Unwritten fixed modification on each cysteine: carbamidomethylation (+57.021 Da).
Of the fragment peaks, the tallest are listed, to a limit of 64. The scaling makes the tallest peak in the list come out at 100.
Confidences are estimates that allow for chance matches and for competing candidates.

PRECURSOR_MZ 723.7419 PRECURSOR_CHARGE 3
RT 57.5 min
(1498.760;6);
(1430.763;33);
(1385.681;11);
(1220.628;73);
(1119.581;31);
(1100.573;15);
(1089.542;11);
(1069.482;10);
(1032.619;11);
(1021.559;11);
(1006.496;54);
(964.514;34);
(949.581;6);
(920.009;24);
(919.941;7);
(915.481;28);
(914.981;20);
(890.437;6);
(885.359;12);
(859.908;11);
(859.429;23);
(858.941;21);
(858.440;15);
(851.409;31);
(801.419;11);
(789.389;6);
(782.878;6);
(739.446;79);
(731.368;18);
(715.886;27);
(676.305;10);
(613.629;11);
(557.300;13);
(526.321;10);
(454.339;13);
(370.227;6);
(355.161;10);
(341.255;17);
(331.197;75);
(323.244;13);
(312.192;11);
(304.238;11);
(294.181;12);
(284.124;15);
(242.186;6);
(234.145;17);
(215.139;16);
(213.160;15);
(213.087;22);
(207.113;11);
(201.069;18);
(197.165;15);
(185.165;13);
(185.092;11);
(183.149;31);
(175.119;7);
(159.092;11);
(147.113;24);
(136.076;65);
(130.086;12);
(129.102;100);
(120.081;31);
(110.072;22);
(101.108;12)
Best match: KLVINGNPITIFQERDPSK (99%)
Modifications: none; Monoisotopic mass: 2168.1954 Da; Precursor neutral mass: 2168.204 Da; Residues the ladder does not order: K1-L2, G6-N7, P8-I9, E14-D16
Assigned peaks:
| m/z | ion |
|---|---|
| 101.108 | a1 |
| 120.081 | imm(F) |
| 129.102 | y1-H2O |
| 130.086 | y1-NH3 |
| 147.113 | y1 |
| 185.092 | PS internal |
| 185.165 | LV-CO internal |
| 213.087 | DP internal |
| 213.160 | LV internal |
| 215.139 | IT internal |
| 234.145 | y2 |
| 242.186 | b2 |
| 294.181 | PIT-H2O internal |
| 312.192 | PIT internal |
| 323.244 | b3-H2O |
| 331.197 | y3 |
| 341.255 | b3 |
| 370.227 | b7²⁺ |
| 454.339 | b4 |
| 715.886 | y12²⁺ |
| 731.368 | y6 |
| 739.446 | b7 |
| 801.419 | y14²⁺ |
| 858.440 | y15²⁺ |
| 858.941 | y15²⁺+i |
| 859.429 | y7 |
| 914.981 | y16²⁺ |
| 915.481 | y16²⁺+i |
| 920.009 | b16²⁺ |
| 949.581 | b9 |
| 964.514 | y17²⁺ |
| 1006.496 | y8 |
| 1032.619 | b10-H2O |
| 1119.581 | y9 |
| 1220.628 | y10 |
| 1430.763 | y12 |

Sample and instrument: The sample was prepared from Homo sapiens. Experimental condition: strain: HEK293; material: cells; fraction: 09. Note that fragmentation was by HCD.